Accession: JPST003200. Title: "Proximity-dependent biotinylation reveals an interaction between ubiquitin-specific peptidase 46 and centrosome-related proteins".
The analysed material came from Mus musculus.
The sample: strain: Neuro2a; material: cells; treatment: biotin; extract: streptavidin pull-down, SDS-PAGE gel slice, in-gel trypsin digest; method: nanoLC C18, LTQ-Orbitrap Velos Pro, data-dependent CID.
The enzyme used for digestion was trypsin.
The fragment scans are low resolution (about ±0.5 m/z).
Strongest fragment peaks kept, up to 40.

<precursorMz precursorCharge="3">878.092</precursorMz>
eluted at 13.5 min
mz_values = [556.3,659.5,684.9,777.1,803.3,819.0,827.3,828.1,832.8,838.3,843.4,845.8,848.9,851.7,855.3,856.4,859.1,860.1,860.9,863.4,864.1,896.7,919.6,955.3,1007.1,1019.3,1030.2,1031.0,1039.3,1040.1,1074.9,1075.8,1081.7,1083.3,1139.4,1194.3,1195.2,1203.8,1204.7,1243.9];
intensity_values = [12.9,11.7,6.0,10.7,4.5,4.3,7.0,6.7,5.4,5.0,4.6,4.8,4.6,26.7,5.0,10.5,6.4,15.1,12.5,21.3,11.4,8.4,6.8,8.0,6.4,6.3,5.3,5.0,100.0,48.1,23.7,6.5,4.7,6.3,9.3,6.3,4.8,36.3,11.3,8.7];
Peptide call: IIEEAPAAIATPAVFEHM[+15.9949]EQC[+47.9847]AVK
How sure: 65%
Not ruled out: IIEEAPAAIATPAVFEH[+15.9949]MEQC[+47.9847]AVK (5%); IIEEAPAAIATP[+15.9949]AVFEHMEQC[+47.9847]AVK (5%)
These differ only in where the modification sits.
Measured neutral mass: 2631.254 Da
Identified fragments under the best match: 556.3 b5; 777.1 y13++; 827.3 y14++; 855.3 y7-NH3; 863.4 y15++; 919.6 y16++; 955.3 y17++; 1019.3 b19++; 1039.3 y19++; 1074.9 y20++; 1083.3 b20++; 1139.4 y21++; 1203.8 y22++; 1243.9 b23++